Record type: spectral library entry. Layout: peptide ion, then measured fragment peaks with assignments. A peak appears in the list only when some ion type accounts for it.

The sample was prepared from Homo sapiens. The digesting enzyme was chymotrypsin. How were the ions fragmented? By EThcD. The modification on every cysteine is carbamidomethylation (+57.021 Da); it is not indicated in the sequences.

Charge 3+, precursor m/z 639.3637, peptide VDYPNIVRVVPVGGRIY
mass 381.220; h 215; id y7++ | mass 435.249; h 271; id z3+ | mass 493.278; h 233; id z4+H+ | mass 508.289; h 150; id y4+ | mass 550.299; h 145; id z5+H+ | mass 565.310; h 116; id y5+ | mass 578.331; h 566; id b10++ | mass 606.290; h 110; id c5+ | mass 648.361; h 247; id z6+ | mass 761.433; h 463; id y7+ |
mass 818.443; h 190; id c7+ | mass 819.978; h 507; id c15++ | mass 843.486; h 508; id z15++ | mass 843.988; h 631; id z15++ isotope | mass 844.484; h 1000; id z8+ | mass 851.498; h 131; id y15++ | mass 876.519; h 892; id c16++ | mass 901.000; h 282; id z16++ | mass 901.500; h 407; id z16++ isotope | mass 974.544; h 401; id c8+ |
mass 1073.612; h 624; id c9+ | mass 1099.649; h 135; id z10+ | mass 1269.733; h 308; id c11+ | mass 1368.803; h 256; id c12+ | mass 1424.818; h 223; id c13-H+ | mass 1425.823; h 459; id c13+ | mass 1482.846; h 770; id c14+ | mass 1638.949; h 184; id c15+ | mass 1639.950; h 234; id c15+ isotope | mass 1686.972; h 197; id z15+H+ |
mass 1687.978; h 223; id z15+H+ isotope | mass 1802.000; h 204; id z16+H+ | mass 1802.999; h 338; id z16+H+ isotope
Certainty: 99%